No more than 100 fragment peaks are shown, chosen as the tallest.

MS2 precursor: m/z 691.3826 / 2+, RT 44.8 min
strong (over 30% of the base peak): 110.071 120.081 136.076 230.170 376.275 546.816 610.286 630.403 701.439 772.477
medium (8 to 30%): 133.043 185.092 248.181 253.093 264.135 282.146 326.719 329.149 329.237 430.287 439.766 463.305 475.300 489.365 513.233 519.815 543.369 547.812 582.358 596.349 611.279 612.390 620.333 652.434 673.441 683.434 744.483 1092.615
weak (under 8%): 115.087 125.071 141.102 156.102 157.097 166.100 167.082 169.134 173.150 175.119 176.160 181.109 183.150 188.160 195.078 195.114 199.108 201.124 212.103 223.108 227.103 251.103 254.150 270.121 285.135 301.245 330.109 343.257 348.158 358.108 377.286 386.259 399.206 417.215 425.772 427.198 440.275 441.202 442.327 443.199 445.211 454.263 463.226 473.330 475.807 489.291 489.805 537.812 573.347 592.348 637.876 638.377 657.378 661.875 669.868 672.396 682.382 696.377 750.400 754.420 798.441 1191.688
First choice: (tmt)-VTLSAAPPSYF [confident, 99%]
Modified residues: a TMT 6/10/11-plex tag on the N-terminus
Molecular formula: C63[13C]4H101N12[15N]O18
Bonds covered: 8 of 10
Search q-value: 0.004
Taxon: Homo sapiens
Precursor neutral mass: 1380.751 Da
Residues whose order the peaks leave open: P8-S9, Y10-F11
Ions assigned: y2 = 329.149; y4 = 513.233; y5 = 610.286; b1 = 329.237; b2 = 430.287; b3 = 543.369; b4 = 630.403; b5 = 701.439; b6 = 772.477; b4-H2O = 612.390; b5-H2O = 683.434; a1 = 301.245; a5 = 673.441; a6 = 744.483; precursor-H2O^2+ = 682.382; int. PPS-H2O = 264.135; int. PPS = 282.146; F immonium = 120.081; Y immonium = 136.076; whole tag = 230.170

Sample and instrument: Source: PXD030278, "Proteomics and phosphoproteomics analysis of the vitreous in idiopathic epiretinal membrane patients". The sample derives from Homo sapiens. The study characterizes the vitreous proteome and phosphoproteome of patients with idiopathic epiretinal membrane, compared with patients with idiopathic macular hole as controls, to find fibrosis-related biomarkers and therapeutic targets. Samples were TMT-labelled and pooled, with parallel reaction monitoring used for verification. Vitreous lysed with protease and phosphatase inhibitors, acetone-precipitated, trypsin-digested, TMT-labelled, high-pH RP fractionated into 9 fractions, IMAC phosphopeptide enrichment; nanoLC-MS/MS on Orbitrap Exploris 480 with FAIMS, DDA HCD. Sample conditions: material: vitreous humor. Peptides were generated by digestion with trypsin. Spectra from Orbitrap Exploris 480, fragmentation method HCD.